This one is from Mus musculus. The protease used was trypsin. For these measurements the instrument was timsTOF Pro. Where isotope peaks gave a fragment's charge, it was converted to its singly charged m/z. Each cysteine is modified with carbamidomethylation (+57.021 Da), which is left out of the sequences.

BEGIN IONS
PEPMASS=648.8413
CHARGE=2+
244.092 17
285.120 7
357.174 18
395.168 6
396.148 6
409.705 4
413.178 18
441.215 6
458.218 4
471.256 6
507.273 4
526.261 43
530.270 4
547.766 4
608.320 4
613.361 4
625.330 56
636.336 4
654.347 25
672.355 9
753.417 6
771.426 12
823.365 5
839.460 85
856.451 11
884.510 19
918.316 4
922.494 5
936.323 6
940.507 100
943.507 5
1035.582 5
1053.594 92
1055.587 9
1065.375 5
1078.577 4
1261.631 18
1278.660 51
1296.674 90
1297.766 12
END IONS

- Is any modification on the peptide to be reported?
  Yes, it is modified: hydroxyisobutyrylation on K5.

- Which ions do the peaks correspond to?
  y2 +EH 285.12; y3 +Q 413.18; y4 +L 526.26; y5 +V 625.33; y6 +K(hib) 839.46; y7 +T 940.51; y8 +L 1053.59; b2 +DQ 244.09; b3 +L 357.17; b4 +T 458.22; b5 +K(hib) 672.36; b6 +V 771.43; b7 +L 884.51; y3-H2O 395.17; y3-NH3 396.15; y7-H2O 922.49; y8-H2O 1035.58; b5-H2O 654.35; b6-H2O 753.42; prec 1296.67

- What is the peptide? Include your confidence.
  DQLTK(hib)VLQEH, 0.90

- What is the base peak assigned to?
  That peak, m/z 940.507, is y7: the last 7 residues (TKVLQEH), charge 1+.

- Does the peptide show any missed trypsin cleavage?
  No missed cleavages.